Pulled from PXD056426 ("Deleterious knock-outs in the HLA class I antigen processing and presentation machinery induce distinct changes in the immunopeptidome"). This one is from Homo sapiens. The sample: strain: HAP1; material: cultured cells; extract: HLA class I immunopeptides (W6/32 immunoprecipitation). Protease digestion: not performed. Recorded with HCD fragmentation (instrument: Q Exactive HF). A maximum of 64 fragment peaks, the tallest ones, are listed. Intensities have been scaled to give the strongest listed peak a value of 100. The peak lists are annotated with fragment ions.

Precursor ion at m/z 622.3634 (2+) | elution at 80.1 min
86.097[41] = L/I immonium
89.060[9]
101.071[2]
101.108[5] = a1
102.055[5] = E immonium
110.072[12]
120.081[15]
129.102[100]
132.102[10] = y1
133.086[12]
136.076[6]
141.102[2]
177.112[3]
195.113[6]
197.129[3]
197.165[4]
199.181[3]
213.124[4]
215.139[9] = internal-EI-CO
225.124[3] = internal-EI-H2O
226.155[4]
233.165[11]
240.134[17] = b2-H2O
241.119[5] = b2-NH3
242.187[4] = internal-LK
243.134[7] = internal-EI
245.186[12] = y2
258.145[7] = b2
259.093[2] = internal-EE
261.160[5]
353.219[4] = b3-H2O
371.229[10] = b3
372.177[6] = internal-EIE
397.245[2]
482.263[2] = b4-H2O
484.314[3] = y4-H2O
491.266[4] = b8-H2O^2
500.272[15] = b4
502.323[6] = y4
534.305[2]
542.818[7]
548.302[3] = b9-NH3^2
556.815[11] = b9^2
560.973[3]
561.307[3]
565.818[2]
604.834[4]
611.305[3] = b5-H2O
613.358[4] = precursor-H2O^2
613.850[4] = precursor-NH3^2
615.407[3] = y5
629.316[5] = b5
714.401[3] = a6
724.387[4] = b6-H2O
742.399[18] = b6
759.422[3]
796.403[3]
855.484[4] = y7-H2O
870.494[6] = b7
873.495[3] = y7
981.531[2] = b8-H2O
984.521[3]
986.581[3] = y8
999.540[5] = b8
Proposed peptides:
1. KEIEELKELL | very strong
Modified residues: none
Elemental formula: C56H98N12O19
Calculated monoisotopic mass: 1242.7071 Da
Matched intensity: 53%
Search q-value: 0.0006
Taxon: Homo sapiens
Precursor neutral mass: 1242.712 Da